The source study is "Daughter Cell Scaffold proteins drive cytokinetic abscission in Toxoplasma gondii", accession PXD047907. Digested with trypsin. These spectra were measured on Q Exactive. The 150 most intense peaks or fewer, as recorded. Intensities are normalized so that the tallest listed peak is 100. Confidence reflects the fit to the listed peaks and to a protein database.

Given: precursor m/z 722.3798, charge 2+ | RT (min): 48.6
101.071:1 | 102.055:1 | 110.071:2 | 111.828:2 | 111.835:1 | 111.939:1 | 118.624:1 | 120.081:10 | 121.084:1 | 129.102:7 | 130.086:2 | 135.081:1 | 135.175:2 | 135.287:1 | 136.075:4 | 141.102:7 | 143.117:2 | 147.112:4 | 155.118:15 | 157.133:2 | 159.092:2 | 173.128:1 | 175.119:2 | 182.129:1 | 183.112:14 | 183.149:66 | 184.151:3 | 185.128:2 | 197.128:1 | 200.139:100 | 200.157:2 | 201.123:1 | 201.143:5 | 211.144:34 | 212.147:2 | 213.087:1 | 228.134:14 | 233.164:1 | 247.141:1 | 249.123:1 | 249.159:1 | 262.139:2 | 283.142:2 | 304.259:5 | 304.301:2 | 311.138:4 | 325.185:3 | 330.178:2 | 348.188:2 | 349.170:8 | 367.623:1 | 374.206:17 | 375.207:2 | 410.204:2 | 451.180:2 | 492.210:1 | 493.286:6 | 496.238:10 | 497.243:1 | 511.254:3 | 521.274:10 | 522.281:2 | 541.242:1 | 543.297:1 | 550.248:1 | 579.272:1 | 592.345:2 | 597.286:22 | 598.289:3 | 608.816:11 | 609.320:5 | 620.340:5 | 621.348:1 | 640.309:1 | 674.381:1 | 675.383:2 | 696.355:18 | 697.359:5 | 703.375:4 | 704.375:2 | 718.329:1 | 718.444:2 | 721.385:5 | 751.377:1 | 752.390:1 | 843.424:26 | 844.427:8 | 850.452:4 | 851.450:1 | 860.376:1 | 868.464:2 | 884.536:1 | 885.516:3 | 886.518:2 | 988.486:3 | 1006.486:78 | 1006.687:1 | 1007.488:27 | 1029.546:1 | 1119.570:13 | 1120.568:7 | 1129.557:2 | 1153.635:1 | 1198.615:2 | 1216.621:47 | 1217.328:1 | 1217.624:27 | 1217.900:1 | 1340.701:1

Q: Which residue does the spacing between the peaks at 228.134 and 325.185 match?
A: Peak-to-peak difference 97.051; matches proline (P), residue mass 97.053.

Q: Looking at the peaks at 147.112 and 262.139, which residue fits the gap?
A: Taking the difference yields 115.027, in agreement with aspartate (D), residue mass 115.027.

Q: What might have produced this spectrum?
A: NIPIYFVTFSDK [99%]

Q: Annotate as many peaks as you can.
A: 120.081 F immonium, 121.084 F immonium iso1, 129.102 y(1)-H2O, 130.086 y(1)-NH3, 136.075 Y immonium, 147.112 y(1), 173.128 internal-VT-CO, 183.112 internal-VT-H2O, 183.149 internal-IP-CO, 184.151 internal-IP-CO iso1, 200.139 a(2), 201.123 internal-VT, 201.143 a(2) iso1, 211.144 internal-IP, 212.147 internal-IP iso1, 228.134 b(2), 247.141 internal-FV, 249.123 internal-TF, 262.139 y(2), 283.142 internal-YF-CO, 311.138 internal-YF, 325.185 b(3), 349.170 y(3), 374.206 internal-PIY, 375.207 internal-PIY iso1, 410.204 internal-YFV, 451.180 internal-TFSD, 496.238 y(4), 497.243 y(4) iso1, 511.254 internal-YFVT, 521.274 internal-PIYF, 522.281 internal-PIYF iso1, 579.272 y(5)-H2O, 597.286 y(5), 598.289 y(5) iso1, 608.816 y(10)++, 609.320 y(10)++ iso1, 620.340 internal-PIYFV, 621.348 internal-PIYFV iso1, 696.355 y(6), 697.359 y(6) iso1, 721.385 internal-PIYFVT, 843.424 y(7), 844.427 y(7) iso1, 1006.486 y(8), 1007.488 y(8) iso1, 1119.570 y(9), 1120.568 y(9) iso1, 1198.615 y(10)-H2O, 1216.621 y(10), 1217.624 y(10) iso1

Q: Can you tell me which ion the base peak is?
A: That's a(2) at m/z 200.139, in other words the first 2 residues (NI), charge 1+, minus CO.

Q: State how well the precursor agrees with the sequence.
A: The deviation from the calculated m/z of 722.3796 is +0.3 ppm.

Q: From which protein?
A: Rhoptry protein ROP9 (TGGT1_243730, S7UG40), residues 222 to 233.

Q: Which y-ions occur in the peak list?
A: y1, y2, y3, y4, y5, y6, y7, y8, y9 and y10.